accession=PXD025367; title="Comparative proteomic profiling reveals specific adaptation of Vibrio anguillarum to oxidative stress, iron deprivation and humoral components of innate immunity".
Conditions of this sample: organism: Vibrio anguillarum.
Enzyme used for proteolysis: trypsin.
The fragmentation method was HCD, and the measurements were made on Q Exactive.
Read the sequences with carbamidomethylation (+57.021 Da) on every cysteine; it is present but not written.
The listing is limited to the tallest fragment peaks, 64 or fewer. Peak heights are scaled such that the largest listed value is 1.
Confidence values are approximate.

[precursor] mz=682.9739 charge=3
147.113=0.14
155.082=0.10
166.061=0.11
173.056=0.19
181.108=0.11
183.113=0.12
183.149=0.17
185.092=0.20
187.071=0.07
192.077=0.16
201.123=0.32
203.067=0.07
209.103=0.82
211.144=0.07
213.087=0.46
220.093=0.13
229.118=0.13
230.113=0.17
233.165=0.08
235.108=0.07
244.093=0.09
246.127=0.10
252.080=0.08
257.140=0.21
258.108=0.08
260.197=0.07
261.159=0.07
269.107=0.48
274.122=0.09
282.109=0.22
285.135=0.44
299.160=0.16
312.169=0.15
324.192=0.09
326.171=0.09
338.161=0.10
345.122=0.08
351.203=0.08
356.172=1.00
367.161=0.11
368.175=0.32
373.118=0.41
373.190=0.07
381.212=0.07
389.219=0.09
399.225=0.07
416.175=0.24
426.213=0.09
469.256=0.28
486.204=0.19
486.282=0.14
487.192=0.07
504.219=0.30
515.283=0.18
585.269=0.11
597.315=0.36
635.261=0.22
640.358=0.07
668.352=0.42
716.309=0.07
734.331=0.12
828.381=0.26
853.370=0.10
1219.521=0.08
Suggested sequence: AHFLQACPDCLVMHFSN
Estimated probability: 0.99
Formula: C89H131N25O25S3; Calculated monoisotopic mass: 2045.8910 Da; Matched intensity: 71%; Order taken from the database: A1-H2, P8-L11, S16-N17
Fragment ions:
147.113=0.14 "n/a"
155.082=0.10 "n/a"
166.061=0.11 "n/a"
173.056=0.19 "n/a"
181.108=0.11 "a2"
183.113=0.12 "n/a"
183.149=0.17 "n/a"
185.092=0.20 "internal PD-CO"
187.071=0.07 "n/a"
192.077=0.16 "n/a"
201.123=0.32 "n/a"
203.067=0.07 "y2-NH3"
209.103=0.82 "b2"
211.144=0.07 "n/a"
213.087=0.46 "internal PD"
220.093=0.13 "y2"
229.118=0.13 "n/a"
230.113=0.17 "n/a"
233.165=0.08 "internal FL-CO"
235.108=0.07 "internal FS"
244.093=0.09 "n/a"
246.127=0.10 "internal CL-CO"
252.080=0.08 "n/a"
257.140=0.21 "internal HF-CO"
258.108=0.08 "n/a"
260.197=0.07 "n/a"
261.159=0.07 "internal FL"
269.107=0.48 "internal MH"
274.122=0.09 "internal CL"
282.109=0.22 "n/a"
285.135=0.44 "internal HF"
299.160=0.16 "b5^2+"
312.169=0.15 "n/a"
324.192=0.09 "n/a"
326.171=0.09 "n/a"
338.161=0.10 "b3-H2O"
345.122=0.08 "n/a"
351.203=0.08 "n/a"
356.172=1.00 "b3"
367.161=0.11 "y3"
368.175=0.32 "internal VMH"
373.118=0.41 "internal CPD"
373.190=0.07 "internal CLV"
381.212=0.07 "n/a"
389.219=0.09 "internal FLQ"
399.225=0.07 "n/a"
416.175=0.24 "internal MHF"
426.213=0.09 "n/a"
469.256=0.28 "b4"
486.204=0.19 "y4-H2O"
486.282=0.14 "n/a"
487.192=0.07 "y4-NH3"
504.219=0.30 "y4"
515.283=0.18 "n/a"
585.269=0.11 "internal PDCLV"
597.315=0.36 "b5"
635.261=0.22 "y5"
640.358=0.07 "a6"
668.352=0.42 "b6"
716.309=0.07 "internal PDCLVM"
734.331=0.12 "y6"
828.381=0.26 "b7"
853.370=0.10 "n/a"
1219.521=0.08 "y10"